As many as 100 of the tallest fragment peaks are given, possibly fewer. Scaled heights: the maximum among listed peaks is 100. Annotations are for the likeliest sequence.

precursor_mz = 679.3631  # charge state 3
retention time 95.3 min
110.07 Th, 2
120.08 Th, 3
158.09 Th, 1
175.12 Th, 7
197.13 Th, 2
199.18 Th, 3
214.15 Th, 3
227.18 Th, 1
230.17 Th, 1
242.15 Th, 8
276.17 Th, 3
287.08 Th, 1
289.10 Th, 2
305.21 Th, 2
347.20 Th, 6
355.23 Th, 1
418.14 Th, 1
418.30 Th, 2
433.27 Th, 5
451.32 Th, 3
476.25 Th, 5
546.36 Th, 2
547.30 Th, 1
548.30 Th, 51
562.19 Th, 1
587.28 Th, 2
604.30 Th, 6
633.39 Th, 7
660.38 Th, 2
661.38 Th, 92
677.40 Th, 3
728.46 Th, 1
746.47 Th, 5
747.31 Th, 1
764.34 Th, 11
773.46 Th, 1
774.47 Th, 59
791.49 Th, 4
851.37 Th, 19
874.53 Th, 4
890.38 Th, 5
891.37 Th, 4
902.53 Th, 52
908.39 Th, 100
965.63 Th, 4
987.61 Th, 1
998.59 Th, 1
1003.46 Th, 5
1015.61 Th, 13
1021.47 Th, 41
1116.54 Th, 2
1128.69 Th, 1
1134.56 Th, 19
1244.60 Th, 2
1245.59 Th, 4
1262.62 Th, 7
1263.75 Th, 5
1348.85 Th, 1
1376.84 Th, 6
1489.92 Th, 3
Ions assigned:
175.12,y1
276.17,y2
347.20,y3
476.25,y4
604.30,y5
764.34,y6
851.37,y7
908.39,y8
1021.47,y9
1134.56,y10
1262.62,y11
433.27,b1
548.30,b2
661.38,b3
774.47,b4
902.53,b5
1015.61,b6
1128.69,b7
158.09,y1-NH3
587.28,y5-NH3
747.31,y6-NH3
890.38,y8-H2O
891.37,y8-NH3
1003.46,y9-H2O
1116.54,y10-H2O
1244.60,y11-H2O
1245.59,y11-NH3
998.59,b6-NH3
633.39,a3
746.47,a4
874.53,a5
987.61,a6
199.18,int(LL-CO)
214.15,int(LQ-CO)
227.18,int(LL)
242.15,int(LQ)
289.10,int(C(+57.02)Q)
355.23,int(LLQ)
418.14,int(C(+57.02)QE)
305.21,intact tag
Leading candidate: (+304.21)-QDLLQLLGSC(+57.02)QEATR (confident)
Modifications: a TMTpro tag on the N-terminus and carbamidomethylation on C10
Elemental formula: C79[13C]7H147N23[15N]2O29S
Calculated mass: 2035.0693 Da
Precursor mass error: -0.9 ppm
Explained intensity: 92%
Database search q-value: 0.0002
Measured neutral mass: 2035.067 Da

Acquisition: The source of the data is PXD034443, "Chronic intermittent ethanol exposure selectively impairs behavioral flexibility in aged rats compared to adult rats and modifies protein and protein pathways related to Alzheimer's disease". Origin (species): Rattus norvegicus. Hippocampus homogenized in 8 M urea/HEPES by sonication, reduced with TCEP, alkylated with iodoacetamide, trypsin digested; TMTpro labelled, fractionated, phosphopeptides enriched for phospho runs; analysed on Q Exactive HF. Recorded for this sample: material: hippocampus; time: young adult (8 weeks old at start); tmt mix: ethanol gavage and water gavage rats; fraction: 9. Digestion enzyme: trypsin. Instrument: Q Exactive HF.